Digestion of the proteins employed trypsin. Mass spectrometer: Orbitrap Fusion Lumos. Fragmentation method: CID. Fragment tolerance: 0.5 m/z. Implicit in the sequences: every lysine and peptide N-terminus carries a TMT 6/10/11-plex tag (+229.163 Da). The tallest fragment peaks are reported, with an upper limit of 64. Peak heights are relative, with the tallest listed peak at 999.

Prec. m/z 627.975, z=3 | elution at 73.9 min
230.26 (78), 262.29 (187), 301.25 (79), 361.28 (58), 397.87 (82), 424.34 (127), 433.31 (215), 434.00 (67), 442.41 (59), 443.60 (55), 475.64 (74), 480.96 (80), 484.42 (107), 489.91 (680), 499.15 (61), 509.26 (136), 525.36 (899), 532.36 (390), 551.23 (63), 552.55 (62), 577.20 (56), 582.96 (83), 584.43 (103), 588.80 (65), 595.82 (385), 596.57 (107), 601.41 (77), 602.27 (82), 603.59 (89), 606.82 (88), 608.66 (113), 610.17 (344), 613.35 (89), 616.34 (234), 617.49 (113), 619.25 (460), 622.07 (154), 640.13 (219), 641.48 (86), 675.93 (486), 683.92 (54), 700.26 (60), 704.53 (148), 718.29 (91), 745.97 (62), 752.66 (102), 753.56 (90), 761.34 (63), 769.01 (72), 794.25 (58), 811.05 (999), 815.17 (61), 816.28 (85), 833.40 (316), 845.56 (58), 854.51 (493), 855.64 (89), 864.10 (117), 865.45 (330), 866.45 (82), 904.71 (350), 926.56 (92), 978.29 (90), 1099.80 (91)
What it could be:
- AYSGEGAIADDAGNVSR	very high
Modifications: only the fixed ones
Chemical formula: C75[13C]4H125N22[15N]O30
Explained intensity: 58%
Backbone bonds with an ion: 12 of 16
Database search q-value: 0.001
Observed mass: 1880.903 Da
Identified fragments: 262.29 (y2 +SR), 361.28 (y3 +V), 532.36 (y5 +GN), 603.59 (y6 +A), 718.29 (y7 +D), 833.40 (y8 +D), 904.71 (y9 +A), 509.26 (y10++ +I), 301.25 (b1 +A), 551.23 (b3 +YS), 865.45 (b7), 489.91 (b8++ +I), 525.36 (b9++ +A), 582.96 (b10++ +D), 675.93 (b12++ +DA), 704.53 (b13++ +G), 811.05 (b15++ +NV), 854.51 (b16++ +S), 480.96 (b8-H2O++), 752.66 (b14-H2O++), 845.56 (b16-H2O++), 622.07 (precursor-H2O+++), 866.45 (b7 isotope)